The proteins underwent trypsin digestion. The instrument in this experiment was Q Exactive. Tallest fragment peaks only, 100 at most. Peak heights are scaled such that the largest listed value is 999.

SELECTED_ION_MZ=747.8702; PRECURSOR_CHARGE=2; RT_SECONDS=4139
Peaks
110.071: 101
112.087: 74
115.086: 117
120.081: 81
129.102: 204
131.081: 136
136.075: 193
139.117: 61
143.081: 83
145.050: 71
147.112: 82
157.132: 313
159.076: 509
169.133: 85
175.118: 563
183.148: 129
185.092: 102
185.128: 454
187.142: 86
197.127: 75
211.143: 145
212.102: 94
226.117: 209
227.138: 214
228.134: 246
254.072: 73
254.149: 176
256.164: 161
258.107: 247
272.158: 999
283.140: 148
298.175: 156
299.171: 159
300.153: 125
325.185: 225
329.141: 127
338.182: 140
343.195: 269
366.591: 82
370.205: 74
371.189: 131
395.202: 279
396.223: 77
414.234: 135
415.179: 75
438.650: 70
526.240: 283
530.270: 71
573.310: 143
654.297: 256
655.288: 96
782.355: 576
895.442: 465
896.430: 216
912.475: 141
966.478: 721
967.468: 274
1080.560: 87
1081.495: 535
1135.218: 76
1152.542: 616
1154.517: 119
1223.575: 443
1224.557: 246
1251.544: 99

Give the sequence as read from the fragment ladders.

The 2+ precursor at m/z 747.8702 corresponds to a neutral mass of 1493.726 Da.

The y series goes from the C-terminus, and its starting value is water plus a proton (19.018):
y1 175.118: +156.100 = R
y2 338.182: +163.064 = Y
y3 395.202: +57.020 = G
y4 526.240: +131.038 = M
y5 654.297: +128.057 = Q
y6 782.355: +128.058 = Q
y7 895.442: +113.087 = L/I
y8 966.478: +71.036 = A
y9 1081.495: +115.017 = D
y10 1152.542: +71.047 = A
y11 1223.575: +71.033 = A
From the last y ion up to MH+: 271.16 = residues not identified by this step

The b ions, taken from the N-terminus, build up from a proton (1.007):
b2 159.076: +158.069 = possibly A + S, or G + T
b3 272.158: +113.082 = L/I
b4 343.195: +71.037 = A
b5 414.234: +71.039 = A

From these steps alone: {158.069}LAADALQQMGYR. Leu and Ile weigh the same, so both are written L.

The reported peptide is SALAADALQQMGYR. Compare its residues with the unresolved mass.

- SA: calculated 158.069, observed 158.069
The peptide's calculated mass is 1493.730 Da.

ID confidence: almost certain, 99%
Matched peaks: b3 = 272.158, y8 = 966.478, y10 = 1152.542, y6 = 782.355, y1 = 175.118, y9 = 1081.495, b2 = 159.076, y7 = 895.442, AL internal = 185.128, y11 = 1223.575, AL-28 internal = 157.132, y4 = 526.240, y3 = 395.202, b4 = 343.195, y5 = 654.297, AAD internal = 258.107, b4-18 = 325.185, imm(Y) = 136.075, b3-18 = 254.149, ALA internal = 256.164, y2 = 338.182, a2 = 131.081, b5 = 414.234, LAAD internal = 371.189, AADA internal = 329.141, DAL internal = 300.153, AA-28 internal = 115.086, AA internal = 143.081, b5-18 = 396.223, imm(R-17) = 112.087, LQQ internal = 370.205